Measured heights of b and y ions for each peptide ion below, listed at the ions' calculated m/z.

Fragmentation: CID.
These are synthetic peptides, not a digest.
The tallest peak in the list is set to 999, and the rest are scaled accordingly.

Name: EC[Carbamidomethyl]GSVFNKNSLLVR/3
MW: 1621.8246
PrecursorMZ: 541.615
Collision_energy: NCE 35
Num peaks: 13
175.119 43 y1
274.187 174 y2
290.081 43 b2
387.271 999 y3
415.266 87 y7++
472.288 304 y8++
500.355 608 y4
545.822 43 y9++
587.388 608 y5
595.356 217 y10++
638.872 130 y11++
667.383 608 y12++
701.430 261 y6

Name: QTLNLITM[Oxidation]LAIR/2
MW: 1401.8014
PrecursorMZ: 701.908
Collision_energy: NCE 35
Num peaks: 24
230.114 40 b2
288.203 190 y2
343.198 30 b3
359.240 160 y3
360.707 30 y6++
417.249 20 y7++
457.241 60 b4
472.324 190 y4
473.791 70 y8++
530.813 60 y9++
570.325 150 b5
587.355 70 y10++
619.360 170 y5
683.409 270 b6
720.407 999 y6
784.456 20 b7
833.491 749 y7
931.492 40 b8
946.575 190 y8
1044.576 60 b9
1060.618 200 y9
1115.613 100 b10
1173.702 120 y10
1228.697 160 b11

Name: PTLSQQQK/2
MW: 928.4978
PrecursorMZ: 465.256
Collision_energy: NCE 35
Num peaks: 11
147.113 50 y1
199.108 40 b2
309.664 30 y5++
312.192 230 b3
366.206 480 y6++
399.224 20 b4
403.230 60 y3
416.730 320 y7++
618.321 999 y5
731.405 110 y6
783.400 140 b7

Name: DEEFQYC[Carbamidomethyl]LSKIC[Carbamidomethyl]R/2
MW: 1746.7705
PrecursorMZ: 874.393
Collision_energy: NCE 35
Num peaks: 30
245.077 10 b2
335.150 140 y2
374.119 160 b3
388.726 10 y6++
448.234 200 y3
521.188 80 b4
550.273 80 y8++
576.329 210 y4
614.302 110 y9++
649.246 50 b5
650.779 10 b10++
663.361 559 y5
687.836 629 y10++
707.321 10 b11++
752.358 490 y11++
776.445 350 y6
787.337 20 b12++
812.310 110 b6
816.879 959 y12++
936.475 849 y7
972.340 40 b7
1085.424 50 b8
1099.539 999 y8
1172.456 40 b9
1227.597 330 y9
1300.551 20 b10
1374.666 100 y10
1413.635 90 b11
1503.708 20 y11
1573.666 40 b12

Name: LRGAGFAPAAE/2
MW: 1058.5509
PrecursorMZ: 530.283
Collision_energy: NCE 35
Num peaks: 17
219.098 90 y2
270.192 20 b2
290.135 10 y3
385.719 40 b8++
387.187 789 y4
398.251 50 b4
421.238 190 b9++
455.272 40 b5
456.756 999 b10++
458.225 250 y5
473.741 30 y10++
602.341 170 b6
662.314 20 y7
673.378 839 b7
790.373 20 y9
841.468 210 b9
912.505 160 b10